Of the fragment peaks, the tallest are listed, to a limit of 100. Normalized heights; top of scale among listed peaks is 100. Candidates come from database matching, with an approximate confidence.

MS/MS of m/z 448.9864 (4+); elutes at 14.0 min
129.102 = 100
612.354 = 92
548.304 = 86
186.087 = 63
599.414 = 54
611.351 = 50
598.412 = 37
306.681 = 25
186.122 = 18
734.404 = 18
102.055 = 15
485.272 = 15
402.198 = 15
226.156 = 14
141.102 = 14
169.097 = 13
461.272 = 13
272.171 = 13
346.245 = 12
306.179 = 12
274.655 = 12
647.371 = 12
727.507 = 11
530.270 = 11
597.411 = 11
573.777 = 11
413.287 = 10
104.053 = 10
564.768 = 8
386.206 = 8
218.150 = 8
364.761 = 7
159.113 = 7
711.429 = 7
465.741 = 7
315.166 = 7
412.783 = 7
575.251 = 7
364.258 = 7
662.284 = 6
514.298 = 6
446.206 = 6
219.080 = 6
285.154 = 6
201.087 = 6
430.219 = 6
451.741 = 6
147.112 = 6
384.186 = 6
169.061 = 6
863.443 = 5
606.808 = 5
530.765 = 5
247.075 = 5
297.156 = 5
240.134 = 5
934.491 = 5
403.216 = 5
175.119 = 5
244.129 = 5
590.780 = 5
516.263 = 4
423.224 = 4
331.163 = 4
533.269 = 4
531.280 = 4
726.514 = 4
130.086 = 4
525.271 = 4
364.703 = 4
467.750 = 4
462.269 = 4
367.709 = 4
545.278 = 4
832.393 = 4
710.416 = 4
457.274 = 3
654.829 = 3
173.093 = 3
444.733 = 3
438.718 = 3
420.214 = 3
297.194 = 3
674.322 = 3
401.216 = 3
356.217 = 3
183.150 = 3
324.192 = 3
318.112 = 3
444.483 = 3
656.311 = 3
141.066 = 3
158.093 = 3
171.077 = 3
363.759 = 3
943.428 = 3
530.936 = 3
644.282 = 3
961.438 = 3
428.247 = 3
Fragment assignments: 147.112 y1+ +K, 218.150 y2+ +A, 346.245 y3+ +K, 461.272 y4+ +D, 548.304 y5+ +S, 274.655 y5++, 647.371 y6+ +V, 324.192 y6++, 734.404 y7+ +S, 367.709 y7++, 863.443 y8+ +E, 934.491 y9+ +A, 467.750 y9++, 533.269 y10++ +M, 590.780 y11++ +D, 654.829 y12++ +K, 186.122 b2+ +GK, 315.166 b3+ +E, 386.206 b4+ +A, 485.272 b5+ +V, 364.703 b7++ +KD, 430.219 b8++ +M, 465.741 b9++ +A, 530.270 b10++ +E, 573.777 b11++ +S, 129.102 y1-H2O+, 130.086 y1-NH3+, 531.280 y5-NH3+, 423.224 y8-H2O++, 169.097 b2-NH3+, 297.156 b3-H2O+, 564.768 b11-H2O++, 457.274 a5+, 444.483 parent-H2O++++, 444.733 parent-NH3++++, 318.112 internal DMA, 331.163 internal SDK, 402.198 internal SDKA, 428.247 internal KEAV, 446.206 internal KDMA, 102.055 E immonium, 104.053 M immonium
Putative IDs:
1. GKEAVKDMAESVSDKAK - 0.99
PTMs: none | Precursor mass error: +7.1 ppm | Explained intensity: 45% | Bonds covered: 15 of 16 | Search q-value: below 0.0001 | Measured neutral mass: 1791.916 Da | Order taken from the database: G1-K2
Likely also present: ANVPIEPR/2 at m/z 448.25, with 175.119 y1+, 186.087 b2+, 272.171 y2+, 285.154 b3+, 401.216 y3+, 514.298 y4+, 611.351 y5+, 710.416 y6+

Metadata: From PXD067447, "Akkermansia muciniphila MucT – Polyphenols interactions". The biological source of the sample is Akkermansia muciniphila ATCC BAA-835. Experimental condition: strain: MucT (ATCC BAA-835); material: cells; medium: basal medium; treatment: vehicle control; time: 12 h. Proteins were cut into peptides with trypsin. Spectra were recorded on Orbitrap Exploris 480 using HCD fragmentation.